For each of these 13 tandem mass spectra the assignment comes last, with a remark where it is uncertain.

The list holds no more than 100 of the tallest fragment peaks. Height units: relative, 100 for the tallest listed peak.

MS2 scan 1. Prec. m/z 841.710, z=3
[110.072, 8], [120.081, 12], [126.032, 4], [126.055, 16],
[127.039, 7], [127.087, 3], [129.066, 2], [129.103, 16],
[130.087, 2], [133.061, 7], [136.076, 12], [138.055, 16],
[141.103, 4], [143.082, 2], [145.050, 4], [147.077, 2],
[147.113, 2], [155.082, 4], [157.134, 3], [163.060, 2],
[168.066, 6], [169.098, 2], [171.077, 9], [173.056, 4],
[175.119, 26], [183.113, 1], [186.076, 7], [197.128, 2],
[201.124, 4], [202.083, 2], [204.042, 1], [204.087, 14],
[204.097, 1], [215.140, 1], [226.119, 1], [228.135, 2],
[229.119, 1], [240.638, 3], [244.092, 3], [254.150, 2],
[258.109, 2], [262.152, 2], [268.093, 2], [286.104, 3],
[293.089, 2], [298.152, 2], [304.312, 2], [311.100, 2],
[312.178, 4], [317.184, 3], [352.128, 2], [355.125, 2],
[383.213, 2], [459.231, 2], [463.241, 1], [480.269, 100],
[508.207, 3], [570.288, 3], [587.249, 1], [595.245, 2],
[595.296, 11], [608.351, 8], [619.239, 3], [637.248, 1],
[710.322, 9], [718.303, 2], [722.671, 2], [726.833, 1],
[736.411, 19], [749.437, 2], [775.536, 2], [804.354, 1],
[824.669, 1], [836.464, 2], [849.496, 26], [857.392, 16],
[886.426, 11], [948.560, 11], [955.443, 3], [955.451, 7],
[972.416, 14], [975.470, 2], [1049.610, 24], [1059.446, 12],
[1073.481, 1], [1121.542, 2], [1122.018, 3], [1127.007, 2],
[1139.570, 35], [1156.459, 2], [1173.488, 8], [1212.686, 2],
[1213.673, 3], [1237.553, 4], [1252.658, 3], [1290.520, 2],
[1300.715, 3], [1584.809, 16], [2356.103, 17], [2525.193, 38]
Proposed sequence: ALS(+79.97)PIRESSTDLNSDFDDPAHR (prob. 98%)
Annotation: 110.072 Imm-H, 120.081 Imm-F, 141.103 PA-CO internal, 157.134 a2, 169.098 PA internal, 175.119 y1, 201.124 DL-CO internal, 202.083 NS internal, 228.135 LN internal, 229.119 DL internal, 240.638 y4++, 254.150 b3-H3PO4, 298.152 y5++, 312.178 y2, 352.128 b3, 383.213 y3, 463.241 y4-NH3, 480.269 y4, 570.288 b11-H3PO4++, 587.249 y10++, 595.296 y5, 710.322 y6, 749.437 b7-H3PO4, 836.464 b8-H3PO4, 857.392 y7, 972.416 y8, 1059.446 y9, 1139.570 b11-H3PO4, 1156.459 y10-NH3, 1173.488 y10, 1237.553 b11, 1252.658 b12-H3PO4

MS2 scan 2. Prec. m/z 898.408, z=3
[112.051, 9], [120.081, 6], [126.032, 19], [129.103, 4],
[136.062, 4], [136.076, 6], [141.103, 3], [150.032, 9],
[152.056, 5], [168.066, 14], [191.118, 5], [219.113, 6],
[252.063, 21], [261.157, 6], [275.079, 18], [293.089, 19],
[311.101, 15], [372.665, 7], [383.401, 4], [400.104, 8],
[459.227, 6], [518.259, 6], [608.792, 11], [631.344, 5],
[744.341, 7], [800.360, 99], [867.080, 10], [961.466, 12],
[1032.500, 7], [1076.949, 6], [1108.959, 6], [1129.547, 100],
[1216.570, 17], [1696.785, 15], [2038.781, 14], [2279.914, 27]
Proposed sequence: FAYS(+79.97)ASLKNNETASPASDQIQENK (prob. 35%); alternatively FAYSAS(+79.97)LKNNETASPASDQIQENK (prob. 30%); alternatively FAYSASLKNNET(+79.97)ASPASDQIQENK (prob. 10%); alternatively FAY(+79.97)SASLKNNETASPASDQIQENK (prob. 10%)
Annotation under the best match: 120.081 Imm-F, 129.103 y1-H2O, 136.076 Imm-Y, 191.118 a2, 219.113 b2, 261.157 y2, 518.259 y4, 608.792 y11++, 631.344 y5, 961.466 y8, 1032.500 y9, 1129.547 y10, 1216.570 y11

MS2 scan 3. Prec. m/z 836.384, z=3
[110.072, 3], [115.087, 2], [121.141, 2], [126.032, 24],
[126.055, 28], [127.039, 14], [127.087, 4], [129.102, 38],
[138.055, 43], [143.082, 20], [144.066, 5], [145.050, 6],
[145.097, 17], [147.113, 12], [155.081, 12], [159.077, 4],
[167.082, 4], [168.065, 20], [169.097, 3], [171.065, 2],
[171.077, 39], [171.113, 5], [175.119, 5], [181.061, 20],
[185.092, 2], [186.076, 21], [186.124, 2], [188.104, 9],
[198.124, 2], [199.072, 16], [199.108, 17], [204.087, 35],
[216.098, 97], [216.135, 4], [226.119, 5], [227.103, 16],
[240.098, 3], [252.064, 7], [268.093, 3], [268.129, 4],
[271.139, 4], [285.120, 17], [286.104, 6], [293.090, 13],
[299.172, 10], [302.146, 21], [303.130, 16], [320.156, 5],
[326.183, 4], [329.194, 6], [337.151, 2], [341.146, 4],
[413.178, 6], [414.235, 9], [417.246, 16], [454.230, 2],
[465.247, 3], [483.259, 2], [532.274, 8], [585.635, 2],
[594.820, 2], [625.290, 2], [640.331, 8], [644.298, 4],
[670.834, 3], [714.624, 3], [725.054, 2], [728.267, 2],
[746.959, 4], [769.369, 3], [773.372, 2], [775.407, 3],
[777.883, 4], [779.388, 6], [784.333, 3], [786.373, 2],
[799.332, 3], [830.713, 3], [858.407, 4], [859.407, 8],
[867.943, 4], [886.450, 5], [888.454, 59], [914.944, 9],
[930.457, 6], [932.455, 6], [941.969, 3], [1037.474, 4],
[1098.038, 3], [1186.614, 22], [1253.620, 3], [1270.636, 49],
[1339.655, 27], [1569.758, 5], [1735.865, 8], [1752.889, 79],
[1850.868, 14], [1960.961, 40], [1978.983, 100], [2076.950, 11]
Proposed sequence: SQSQPEPTSKS(+79.97)PSRPSVDDNGVK (prob. 95%)
Annotation: 129.102 y1-H2O, 147.113 y1, 188.104 a2, 199.072 b2-NH3, 216.098 b2, 271.139 NGV internal, 285.120 b3-H2O, 286.104 b3-NH3, 303.130 b3, 413.178 b4-H2O, 414.235 PTSK internal, 417.246 y4, 532.274 y5, 640.331 PEPTSK internal, 830.713 precursor-NH3+++, 930.457 y9, 1253.620 y12-NH3, 1270.636 y12, 1339.655 y13-H3PO4, 1752.889 y17-H3PO4, 1850.868 y17, 1978.983 y19-H3PO4, 2076.950 y19

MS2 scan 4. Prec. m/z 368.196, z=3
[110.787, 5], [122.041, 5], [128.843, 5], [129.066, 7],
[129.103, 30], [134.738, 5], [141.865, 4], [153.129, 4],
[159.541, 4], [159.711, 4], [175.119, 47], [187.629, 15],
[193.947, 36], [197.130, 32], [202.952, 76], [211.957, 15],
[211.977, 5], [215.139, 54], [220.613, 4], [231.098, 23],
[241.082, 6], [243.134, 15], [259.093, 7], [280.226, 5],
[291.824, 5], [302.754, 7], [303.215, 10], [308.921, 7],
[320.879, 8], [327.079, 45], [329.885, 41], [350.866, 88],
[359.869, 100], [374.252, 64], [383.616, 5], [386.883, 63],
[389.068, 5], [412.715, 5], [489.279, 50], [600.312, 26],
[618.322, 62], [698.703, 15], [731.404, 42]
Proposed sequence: LEELEDAKR (prob. 99%)
Annotation: 175.119 y1, 187.629 y3++, 215.139 a2, 243.134 b2, 303.215 y2, 374.252 y3, 489.279 y4, 600.312 y5-H2O, 618.322 y5, 731.404 y6

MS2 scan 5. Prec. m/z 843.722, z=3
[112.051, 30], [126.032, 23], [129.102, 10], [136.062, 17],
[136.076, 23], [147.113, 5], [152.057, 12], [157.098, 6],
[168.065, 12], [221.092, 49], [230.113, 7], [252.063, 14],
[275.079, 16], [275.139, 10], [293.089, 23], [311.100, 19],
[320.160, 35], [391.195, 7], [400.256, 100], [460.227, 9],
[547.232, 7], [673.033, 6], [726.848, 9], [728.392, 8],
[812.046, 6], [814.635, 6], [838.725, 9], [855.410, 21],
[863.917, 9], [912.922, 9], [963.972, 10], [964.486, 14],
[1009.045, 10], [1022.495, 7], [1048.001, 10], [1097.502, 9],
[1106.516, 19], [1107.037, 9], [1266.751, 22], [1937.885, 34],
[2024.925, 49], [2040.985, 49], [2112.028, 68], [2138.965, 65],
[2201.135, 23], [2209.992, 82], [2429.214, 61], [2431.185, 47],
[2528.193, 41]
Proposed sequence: YGVANSNDSGIGEKES(+79.97)LDNVPGVK (prob. 80%)
Annotation: 129.102 y1-H2O, 136.076 Imm-Y, 147.113 y1, 157.098 GV internal, 221.092 b2, 320.160 b3, 391.195 b4, 400.256 y4, 728.392 y7, 963.972 y19-H3PO4++, 1937.885 y18, 2024.925 y19, 2040.985 y20-H3PO4, 2112.028 y21-H3PO4, 2138.965 y20, 2209.992 y21

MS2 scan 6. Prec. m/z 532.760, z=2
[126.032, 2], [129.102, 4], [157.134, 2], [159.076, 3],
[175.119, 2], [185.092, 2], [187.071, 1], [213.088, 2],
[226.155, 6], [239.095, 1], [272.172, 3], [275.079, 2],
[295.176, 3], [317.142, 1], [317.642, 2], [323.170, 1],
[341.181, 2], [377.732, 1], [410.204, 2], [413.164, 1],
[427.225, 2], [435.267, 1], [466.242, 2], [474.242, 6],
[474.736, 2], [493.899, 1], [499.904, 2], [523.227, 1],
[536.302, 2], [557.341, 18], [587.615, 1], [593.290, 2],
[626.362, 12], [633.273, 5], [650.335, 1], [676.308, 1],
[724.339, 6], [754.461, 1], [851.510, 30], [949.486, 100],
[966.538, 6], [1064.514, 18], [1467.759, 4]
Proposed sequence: DPKS(+79.97)PTLAR (prob. 99%)
Annotation: 175.119 y1, 185.092 a2, 213.088 b2, 226.155 PK internal, 323.170 b3-H2O, 341.181 b3, 377.732 y7-H3PO4++, 410.204 b4-H3PO4, 466.242 y8-H2O++, 557.341 y5, 626.362 y6-H3PO4, 724.339 y6, 754.461 y7-H3PO4, 851.510 y8-H3PO4, 949.486 y8, 1064.514 precursor

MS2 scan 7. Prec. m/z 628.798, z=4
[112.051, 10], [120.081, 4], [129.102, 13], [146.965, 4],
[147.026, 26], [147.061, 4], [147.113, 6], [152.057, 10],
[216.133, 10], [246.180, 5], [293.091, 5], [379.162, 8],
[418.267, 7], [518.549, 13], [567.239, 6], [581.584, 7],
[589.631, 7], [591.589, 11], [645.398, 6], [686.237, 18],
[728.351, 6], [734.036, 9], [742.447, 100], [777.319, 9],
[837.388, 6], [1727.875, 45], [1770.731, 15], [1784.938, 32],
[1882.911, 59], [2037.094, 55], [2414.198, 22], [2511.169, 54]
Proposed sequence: SKS(+79.97)TSDVGDSQKHDFAPNLTAVK (prob. 45%); alternatively SKST(+79.97)SDVGDSQKHDFAPNLTAVK (prob. 20%); alternatively SKSTS(+79.97)DVGDSQKHDFAPNLTAVK (prob. 15%); alternatively S(+79.97)KSTSDVGDSQKHDFAPNLTAVK (prob. 5%)
Annotation under the best match: 120.081 Imm-F, 129.102 y1-H2O, 147.113 y1, 216.133 b2, 246.180 y2, 418.267 y4, 567.239 b15+++, 645.398 y6, 686.237 b6, 742.447 y7, 1727.875 y16, 1770.731 b16

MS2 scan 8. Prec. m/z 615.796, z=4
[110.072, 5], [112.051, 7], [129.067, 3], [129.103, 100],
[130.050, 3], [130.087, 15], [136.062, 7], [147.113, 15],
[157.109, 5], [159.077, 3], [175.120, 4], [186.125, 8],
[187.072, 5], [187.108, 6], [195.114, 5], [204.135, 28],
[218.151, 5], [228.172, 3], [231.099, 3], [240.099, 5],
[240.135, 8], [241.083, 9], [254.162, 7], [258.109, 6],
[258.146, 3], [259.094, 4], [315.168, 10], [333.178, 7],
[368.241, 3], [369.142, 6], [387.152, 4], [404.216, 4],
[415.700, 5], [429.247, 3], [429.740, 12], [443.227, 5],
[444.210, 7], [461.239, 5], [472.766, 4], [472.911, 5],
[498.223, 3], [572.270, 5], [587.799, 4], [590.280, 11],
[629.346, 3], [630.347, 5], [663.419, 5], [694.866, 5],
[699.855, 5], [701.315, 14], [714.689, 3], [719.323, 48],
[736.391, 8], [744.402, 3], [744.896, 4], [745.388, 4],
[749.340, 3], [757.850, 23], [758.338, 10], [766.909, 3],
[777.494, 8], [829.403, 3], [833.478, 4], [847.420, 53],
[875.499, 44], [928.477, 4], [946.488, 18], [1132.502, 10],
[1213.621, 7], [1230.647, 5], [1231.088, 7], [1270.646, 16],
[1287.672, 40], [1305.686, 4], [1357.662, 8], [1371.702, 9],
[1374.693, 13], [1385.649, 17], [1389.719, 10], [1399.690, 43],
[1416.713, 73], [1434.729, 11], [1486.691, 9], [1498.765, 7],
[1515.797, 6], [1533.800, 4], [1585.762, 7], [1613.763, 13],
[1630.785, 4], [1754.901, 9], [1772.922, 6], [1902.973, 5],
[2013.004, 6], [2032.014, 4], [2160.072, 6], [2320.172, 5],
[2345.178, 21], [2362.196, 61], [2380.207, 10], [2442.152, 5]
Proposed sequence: RPRPRPDS(+79.97)ATNGEVKEEQEGK (prob. 95%)
Annotation: 129.103 y1-H2O, 130.087 y1-NH3, 147.113 y1, 159.077 GE-CO internal, 186.125 y2-H2O, 187.072 GE internal, 187.108 y2-NH3, 204.135 y2, 228.172 VK internal, 231.099 EE-CO internal, 240.099 EQ-H2O internal, 240.135 KE-H2O internal, 241.083 EE-H2O internal, 254.162 b2, 258.109 EQ internal, 258.146 KE internal, 259.094 EE internal, 315.168 y3-H2O, 333.178 y3, 369.142 EEQ-H2O internal, 387.152 EEQ internal, 415.700 y7-NH3++, 429.247 b7-H2O++, 429.740 b7-NH3++, 443.227 y4-H2O, 444.210 y4-NH3, 461.239 y4, 472.766 b8-H3PO4++, 572.270 y5-H2O, 590.280 y5, 663.419 b5, 701.315 y6-H2O, 719.323 y6, 749.340 b13-NH3++, 757.850 b13++, 829.403 y7-H2O, 847.420 y7, 875.499 b7, 928.477 y8-H2O, 946.488 y8, 1230.647 b11-H3PO4, 1287.672 b12-H3PO4, 1357.662 a12, 1385.649 b12, 1416.713 b13-H3PO4, 1515.797 b14-H3PO4, 1585.762 a14, 1613.763 b14, 1772.922 b16-H3PO4

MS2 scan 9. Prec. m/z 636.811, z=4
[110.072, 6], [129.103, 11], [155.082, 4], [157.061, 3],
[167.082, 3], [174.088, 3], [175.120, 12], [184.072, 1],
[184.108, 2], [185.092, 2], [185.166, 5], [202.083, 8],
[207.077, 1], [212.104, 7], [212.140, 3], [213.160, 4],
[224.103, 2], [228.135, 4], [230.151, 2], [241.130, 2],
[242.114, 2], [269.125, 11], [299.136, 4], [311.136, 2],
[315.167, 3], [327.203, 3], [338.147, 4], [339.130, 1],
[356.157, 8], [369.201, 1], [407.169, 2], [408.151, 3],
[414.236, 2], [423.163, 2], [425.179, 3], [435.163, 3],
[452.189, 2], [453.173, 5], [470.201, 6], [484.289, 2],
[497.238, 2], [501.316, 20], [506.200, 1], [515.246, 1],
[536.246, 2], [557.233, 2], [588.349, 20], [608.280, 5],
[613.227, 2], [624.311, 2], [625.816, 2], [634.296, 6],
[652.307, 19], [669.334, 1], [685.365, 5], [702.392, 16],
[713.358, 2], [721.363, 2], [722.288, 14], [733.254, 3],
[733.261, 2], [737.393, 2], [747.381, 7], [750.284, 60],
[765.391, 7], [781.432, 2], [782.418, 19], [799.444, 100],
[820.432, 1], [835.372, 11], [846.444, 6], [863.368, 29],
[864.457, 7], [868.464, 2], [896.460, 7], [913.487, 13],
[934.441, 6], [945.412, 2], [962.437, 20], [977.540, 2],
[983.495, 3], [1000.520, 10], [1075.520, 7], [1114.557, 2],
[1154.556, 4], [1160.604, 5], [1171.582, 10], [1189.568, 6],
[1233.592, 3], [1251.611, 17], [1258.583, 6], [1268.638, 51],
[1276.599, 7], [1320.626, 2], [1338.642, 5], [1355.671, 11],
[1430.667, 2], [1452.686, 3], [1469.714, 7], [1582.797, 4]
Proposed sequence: KTS(+79.97)SEHIVLNSPGNSNPNSPTKR (prob. 55%); alternatively KTSS(+79.97)EHIVLNSPGNSNPNSPTKR (prob. 40%); alternatively KT(+79.97)SSEHIVLNSPGNSNPNSPTKR (prob. 5%)
Annotation under the best match: 110.072 Imm-H, 155.082 PG internal, 167.082 SP-H2O internal, 174.088 NS-CO internal, 175.120 y1, 184.072 NS-H2O internal, 184.108 NP-CO internal, 185.092 SP internal, 185.166 IV-CO internal, 202.083 NS internal, 212.104 NP internal, 212.140 b2-H2O, 213.160 IV internal, 224.103 SPG-H2O internal, 228.135 LN internal, 230.151 b2, 242.114 SPG internal, 269.125 PGN internal, 299.136 NSP internal, 315.167 LNS internal, 327.203 VLN internal, 356.157 NSPG internal, 414.236 VLNS internal, 470.201 PGNSN internal, 484.289 y4-NH3, 497.238 PNSPT internal, 501.316 y4, 515.246 b5-H3PO4, 588.349 y5, 613.227 b5, 625.816 y12-H2O++, 652.307 b6-H3PO4, 669.334 y13-H2O++, 685.365 y6-NH3, 702.392 y6, 722.288 a6, 733.254 b6-NH3, 750.284 b6, 765.391 b7-H3PO4, 781.432 y7-H2O, 782.418 y7-NH3, 799.444 y7, 835.372 a7, 863.368 b7, 864.457 b8-H3PO4, 896.460 y8-NH3, 913.487 y8, 934.441 a8, 945.412 b8-NH3, 962.437 b8, 977.540 b9-H3PO4, 983.495 y9-NH3, 1000.520 y9, 1075.520 b9, 1114.557 y10, 1154.556 y11-NH3, 1171.582 y11, 1189.568 b10, 1251.611 y12-NH3, 1258.583 b11-H2O, 1268.638 y12, 1276.599 b11, 1338.642 y13-NH3, 1355.671 y13, 1430.667 b13, 1452.686 y14-NH3, 1469.714 y14, 1582.797 y15

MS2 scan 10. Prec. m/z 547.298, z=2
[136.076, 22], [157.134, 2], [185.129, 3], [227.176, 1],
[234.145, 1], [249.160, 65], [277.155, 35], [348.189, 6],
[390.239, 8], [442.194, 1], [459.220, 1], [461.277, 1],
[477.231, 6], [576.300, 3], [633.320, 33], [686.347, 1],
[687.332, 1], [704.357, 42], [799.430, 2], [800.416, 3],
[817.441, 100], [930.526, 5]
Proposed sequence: YLLELNNSK (prob. 95%)
Annotation: 136.076 Imm-Y, 227.176 LL internal, 234.145 y2, 249.160 a2, 277.155 b2, 348.189 y3, 390.239 b3, 686.347 y6-H2O, 687.332 y6-NH3, 704.357 y6, 799.430 y7-H2O, 800.416 y7-NH3, 817.441 y7, 930.526 y8

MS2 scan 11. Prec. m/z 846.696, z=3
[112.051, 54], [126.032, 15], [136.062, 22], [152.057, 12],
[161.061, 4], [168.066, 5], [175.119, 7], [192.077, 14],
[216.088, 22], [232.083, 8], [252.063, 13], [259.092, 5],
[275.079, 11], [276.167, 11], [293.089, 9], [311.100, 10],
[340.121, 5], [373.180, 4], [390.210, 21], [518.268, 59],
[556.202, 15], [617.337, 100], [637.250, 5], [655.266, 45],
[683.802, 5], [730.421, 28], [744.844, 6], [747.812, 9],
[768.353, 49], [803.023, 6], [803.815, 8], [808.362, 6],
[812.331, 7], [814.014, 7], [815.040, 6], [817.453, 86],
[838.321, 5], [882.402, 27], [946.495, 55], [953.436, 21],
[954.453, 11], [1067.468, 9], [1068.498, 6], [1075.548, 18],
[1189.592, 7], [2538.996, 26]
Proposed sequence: DSHTDVINANS(+79.97)DNEESIVQNTR (prob. 99%)
Annotation: 175.119 y1, 259.092 EE internal, 276.167 y2, 373.180 y3-NH3, 390.210 y3, 518.268 y4, 556.202 b5, 617.337 y5, 655.266 b6, 730.421 y6, 747.812 b14-H3PO4++, 768.353 b7, 812.331 b15-H3PO4++, 817.453 y7, 882.402 b8, 946.495 y8, 953.436 b9, 1067.468 b10, 1075.548 y9, 1189.592 y10

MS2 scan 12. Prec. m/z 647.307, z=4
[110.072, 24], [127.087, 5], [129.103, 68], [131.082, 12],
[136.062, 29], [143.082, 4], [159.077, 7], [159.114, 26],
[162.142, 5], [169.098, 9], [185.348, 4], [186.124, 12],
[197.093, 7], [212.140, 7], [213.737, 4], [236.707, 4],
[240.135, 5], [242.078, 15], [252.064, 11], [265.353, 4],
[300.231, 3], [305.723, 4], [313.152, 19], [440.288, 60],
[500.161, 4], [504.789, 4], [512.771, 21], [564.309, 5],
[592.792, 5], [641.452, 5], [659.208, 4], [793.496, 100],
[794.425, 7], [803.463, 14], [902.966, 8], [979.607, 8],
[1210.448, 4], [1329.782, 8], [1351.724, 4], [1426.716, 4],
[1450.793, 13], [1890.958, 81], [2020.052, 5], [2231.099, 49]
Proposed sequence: ASVGS(+79.97)DVSDTHVDEEGKPKQPPVK (prob. 45%); alternatively ASVGSDVS(+79.97)DTHVDEEGKPKQPPVK (prob. 35%)
Annotation under the best match: 110.072 Imm-H, 129.103 y1-H2O, 131.082 a2, 159.077 b2, 186.124 GK internal, 240.135 b3-H2O, 440.288 y4, 793.496 y7, 794.425 y14++, 1351.724 y12, 1450.793 y13, 1890.958 y17, 2231.099 y21-H3PO4

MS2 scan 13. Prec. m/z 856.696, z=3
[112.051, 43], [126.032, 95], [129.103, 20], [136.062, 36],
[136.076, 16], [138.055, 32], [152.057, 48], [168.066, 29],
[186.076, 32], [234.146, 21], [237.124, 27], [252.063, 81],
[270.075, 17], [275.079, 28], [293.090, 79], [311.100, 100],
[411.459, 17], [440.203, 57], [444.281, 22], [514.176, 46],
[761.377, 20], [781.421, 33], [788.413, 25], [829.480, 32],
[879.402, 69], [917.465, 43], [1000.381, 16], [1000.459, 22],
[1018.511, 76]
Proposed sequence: S(+79.97)SSLNS(+79.97)SKEDLNQTEETNPISK (prob. 15%); alternatively S(+79.97)SSLNSS(+79.97)KEDLNQTEETNPISK (prob. 15%); alternatively SSS(+79.97)LNS(+79.97)SKEDLNQTEETNPISK (prob. 10%); alternatively SSS(+79.97)LNSS(+79.97)KEDLNQTEETNPISK (prob. 10%)
Annotation under the best match: 129.103 y1-H2O, 234.146 y2, 444.281 y4, 788.413 y7, 917.465 y8, 1000.459 y17++, 1018.511 y9

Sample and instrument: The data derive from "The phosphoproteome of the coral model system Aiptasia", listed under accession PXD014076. Sampled organism(s): Exaiptasia diaphana. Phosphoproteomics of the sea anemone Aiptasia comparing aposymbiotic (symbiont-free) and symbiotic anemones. Urea lysis, FASP trypsin/Lys-C digestion, high pH reversed-phase fractionation, TiO2 phosphopeptide enrichment, nanoLC on C18 with Q Exactive HF (DDA) or Orbitrap Fusion Lumos (DIA). Proteolysis was carried out with trypsin. Fragment peaks have been charge-reduced to 1+ wherever their charge could be determined.